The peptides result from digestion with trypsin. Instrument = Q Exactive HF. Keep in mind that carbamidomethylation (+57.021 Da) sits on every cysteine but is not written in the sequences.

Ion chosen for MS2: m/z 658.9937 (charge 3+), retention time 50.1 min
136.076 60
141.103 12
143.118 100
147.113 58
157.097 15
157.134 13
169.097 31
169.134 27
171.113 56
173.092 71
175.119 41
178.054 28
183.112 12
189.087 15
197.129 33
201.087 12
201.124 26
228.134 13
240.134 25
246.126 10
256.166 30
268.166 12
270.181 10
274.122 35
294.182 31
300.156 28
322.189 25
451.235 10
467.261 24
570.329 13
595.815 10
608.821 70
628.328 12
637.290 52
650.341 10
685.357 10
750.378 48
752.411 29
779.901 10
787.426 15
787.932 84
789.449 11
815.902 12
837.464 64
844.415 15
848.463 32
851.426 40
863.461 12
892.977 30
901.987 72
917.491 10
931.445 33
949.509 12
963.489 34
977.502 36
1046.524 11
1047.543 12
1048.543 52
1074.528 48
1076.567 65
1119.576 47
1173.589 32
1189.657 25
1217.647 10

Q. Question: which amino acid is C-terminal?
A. The residue is lysine (K).

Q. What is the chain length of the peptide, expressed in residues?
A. 16 residues long.

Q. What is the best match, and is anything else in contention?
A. {"ICAEAEKVFNQDLYFK": 0.99}

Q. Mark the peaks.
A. 136.08: imm(Y); 147.11: y(1); 246.13: a(2); 274.12: b(2); 294.18: y(2); 570.33: y(4); 685.36: y(5); 851.43: y(14)++; 931.45: y(15)++; 1074.53: y(8); 1173.59: y(9)
Probably co-isolated: VPAANLIGEEFR, charge 2, m/z 658.36; its peaks: 175.12: y(1); 197.13: b(2); 268.17: b(3); 322.19: y(2); 637.29: y(5); 750.38: y(6); 863.46: y(7); 977.50: y(8); 1048.54: y(9); 1119.58: y(10)